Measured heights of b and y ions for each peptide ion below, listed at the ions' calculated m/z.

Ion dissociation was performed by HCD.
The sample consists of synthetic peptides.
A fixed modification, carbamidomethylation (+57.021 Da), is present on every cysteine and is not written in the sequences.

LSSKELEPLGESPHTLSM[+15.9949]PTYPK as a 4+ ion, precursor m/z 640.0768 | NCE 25
[
mz:147.113, rel_int:0.71, annotation:y1
mz:201.123, rel_int:13.33, annotation:b2
mz:244.166, rel_int:11.98, annotation:y2
mz:288.155, rel_int:0.52, annotation:b3
mz:303.168, rel_int:1.85, annotation:y5++
mz:329.692, rel_int:1.43, annotation:b6++
mz:394.213, rel_int:16.48, annotation:b7++
mz:407.229, rel_int:1.47, annotation:y3
mz:416.250, rel_int:1.06, annotation:b4
mz:442.740, rel_int:33.62, annotation:b8++
mz:499.282, rel_int:3.40, annotation:b9++
mz:527.793, rel_int:1.53, annotation:b10++
mz:545.293, rel_int:5.23, annotation:b5
mz:558.612, rel_int:0.91, annotation:y15+++
mz:590.963, rel_int:100.00, annotation:y16+++
mz:592.314, rel_int:2.99, annotation:b11++
mz:595.797, rel_int:3.20, annotation:y10++
mz:605.329, rel_int:6.71, annotation:y5
mz:633.977, rel_int:3.57, annotation:y17+++
mz:635.830, rel_int:6.28, annotation:b12++
mz:644.324, rel_int:6.58, annotation:y11++
mz:658.377, rel_int:10.20, annotation:b6
mz:684.356, rel_int:5.17, annotation:b13++
mz:687.840, rel_int:9.31, annotation:y12++
mz:752.361, rel_int:6.26, annotation:y13++
mz:752.365, rel_int:6.26, annotation:y6
mz:757.384, rel_int:1.32, annotation:y20+++
mz:780.872, rel_int:81.25, annotation:y14++
mz:786.395, rel_int:12.10, annotation:y21+++
mz:787.420, rel_int:59.33, annotation:b7
mz:803.410, rel_int:1.88, annotation:b15++
mz:815.405, rel_int:17.00, annotation:y22+++
mz:837.414, rel_int:17.20, annotation:y15++
mz:839.397, rel_int:4.71, annotation:y7
mz:884.472, rel_int:2.29, annotation:b8
mz:885.940, rel_int:40.58, annotation:y16++
mz:950.461, rel_int:1.32, annotation:y17++
mz:952.481, rel_int:1.82, annotation:y8
mz:1053.529, rel_int:2.97, annotation:y9
mz:1071.525, rel_int:1.19, annotation:y19++
]

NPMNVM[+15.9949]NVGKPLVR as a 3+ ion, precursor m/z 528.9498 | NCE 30
[
mz:175.119, rel_int:26.90, annotation:y1
mz:212.103, rel_int:14.58, annotation:b2
mz:242.666, rel_int:14.76, annotation:y4++
mz:335.224, rel_int:7.11, annotation:y6++
mz:343.143, rel_int:14.20, annotation:b3
mz:384.758, rel_int:4.07, annotation:y7++
mz:387.271, rel_int:3.19, annotation:y3
mz:441.780, rel_int:10.39, annotation:y8++
mz:457.186, rel_int:3.21, annotation:b4
mz:484.324, rel_int:100.00, annotation:y4
mz:515.297, rel_int:36.60, annotation:y9++
mz:564.832, rel_int:25.56, annotation:y10++
mz:612.419, rel_int:4.98, annotation:y5
mz:621.853, rel_int:66.60, annotation:y11++
mz:669.441, rel_int:56.15, annotation:y6
mz:687.373, rel_int:37.30, annotation:y12++
mz:705.865, rel_int:3.25, annotation:b13++
mz:735.900, rel_int:7.40, annotation:y13++
mz:768.509, rel_int:7.03, annotation:y7
mz:817.333, rel_int:2.91, annotation:b7
mz:882.552, rel_int:9.61, annotation:y8
mz:1029.587, rel_int:4.44, annotation:y9
]

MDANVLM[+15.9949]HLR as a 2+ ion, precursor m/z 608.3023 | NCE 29
[
mz:175.119, rel_int:34.72, annotation:y1
mz:247.075, rel_int:52.05, annotation:b2
mz:288.203, rel_int:18.84, annotation:y2
mz:318.112, rel_int:26.54, annotation:b3
mz:392.729, rel_int:8.51, annotation:y6++
mz:425.262, rel_int:41.31, annotation:y3
mz:432.155, rel_int:27.12, annotation:b4
mz:449.750, rel_int:18.82, annotation:y7++
mz:485.269, rel_int:43.77, annotation:y8++
mz:531.223, rel_int:15.95, annotation:b5
mz:542.782, rel_int:26.76, annotation:y9++
mz:572.297, rel_int:39.31, annotation:y4
mz:685.381, rel_int:100.00, annotation:y5
mz:784.450, rel_int:38.43, annotation:y6
mz:898.493, rel_int:26.76, annotation:y7
mz:928.402, rel_int:2.91, annotation:b8
mz:969.530, rel_int:28.86, annotation:y8
mz:1041.486, rel_int:3.79, annotation:b9
mz:1084.557, rel_int:20.08, annotation:y9
]

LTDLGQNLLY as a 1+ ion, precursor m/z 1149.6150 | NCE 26
[
mz:215.139, rel_int:0.72, annotation:b2
mz:295.165, rel_int:1.79, annotation:y2
mz:330.166, rel_int:7.37, annotation:b3
mz:408.249, rel_int:0.48, annotation:y3
mz:443.250, rel_int:6.67, annotation:b4
mz:500.271, rel_int:4.50, annotation:b5
mz:522.292, rel_int:1.76, annotation:y4
mz:628.330, rel_int:22.19, annotation:b6
mz:650.351, rel_int:5.06, annotation:y5
mz:742.373, rel_int:41.77, annotation:b7
mz:855.457, rel_int:100.00, annotation:b8
mz:935.483, rel_int:2.57, annotation:y8
mz:968.541, rel_int:49.00, annotation:b9
mz:1036.531, rel_int:0.58, annotation:y9
]

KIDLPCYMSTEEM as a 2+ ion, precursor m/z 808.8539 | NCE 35
[
mz:150.058, rel_int:100.00, annotation:y1
mz:242.186, rel_int:5.60, annotation:b2
mz:279.101, rel_int:18.07, annotation:y2
mz:357.213, rel_int:22.61, annotation:b3
mz:364.194, rel_int:6.75, annotation:b6++
mz:408.144, rel_int:3.24, annotation:y3
mz:445.726, rel_int:3.71, annotation:b7++
mz:470.297, rel_int:52.73, annotation:b4
mz:509.191, rel_int:2.41, annotation:y4
mz:554.762, rel_int:2.17, annotation:b9++
mz:567.350, rel_int:5.82, annotation:b5
mz:727.381, rel_int:29.27, annotation:b6
mz:890.444, rel_int:47.39, annotation:b7
mz:1021.485, rel_int:24.82, annotation:b8
mz:1108.517, rel_int:9.90, annotation:b9
mz:1147.410, rel_int:3.57, annotation:y9
mz:1209.564, rel_int:6.49, annotation:b10
mz:1338.607, rel_int:6.41, annotation:b11
]